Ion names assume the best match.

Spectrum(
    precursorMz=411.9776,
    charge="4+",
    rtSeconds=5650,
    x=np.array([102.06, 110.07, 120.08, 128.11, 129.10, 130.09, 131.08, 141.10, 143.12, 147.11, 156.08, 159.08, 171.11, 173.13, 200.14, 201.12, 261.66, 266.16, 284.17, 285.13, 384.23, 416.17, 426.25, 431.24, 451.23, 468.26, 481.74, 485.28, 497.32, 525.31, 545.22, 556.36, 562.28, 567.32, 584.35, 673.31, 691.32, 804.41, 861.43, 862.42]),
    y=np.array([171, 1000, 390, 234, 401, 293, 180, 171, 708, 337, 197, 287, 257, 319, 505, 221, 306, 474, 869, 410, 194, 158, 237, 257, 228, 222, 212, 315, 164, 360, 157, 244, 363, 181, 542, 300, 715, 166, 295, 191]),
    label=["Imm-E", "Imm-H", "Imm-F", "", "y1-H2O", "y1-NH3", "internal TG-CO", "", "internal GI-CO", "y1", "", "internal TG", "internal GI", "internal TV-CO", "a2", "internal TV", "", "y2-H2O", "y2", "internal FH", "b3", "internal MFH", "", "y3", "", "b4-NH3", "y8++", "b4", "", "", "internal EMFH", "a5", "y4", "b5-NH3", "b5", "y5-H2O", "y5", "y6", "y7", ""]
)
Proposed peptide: NIRTVVTGIEMFHK, probability 99%
PTMs: none; Chemical formula: C73H121N21O20S; Precursor mass error: -0.3 ppm; Explained intensity: 84%; Cleavages seen: 11 of 13; Source protein: Elongation factor Tu, mitochondrial (Tufm, Q8BFR5); Residues: 298-311

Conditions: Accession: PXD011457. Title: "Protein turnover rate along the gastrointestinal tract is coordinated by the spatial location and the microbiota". In terms of species, the sample is from Mus musculus. Recorded for this sample: fraction: SAX fraction pH 11. The protease here was trypsin. Note that fragmentation was by HCD.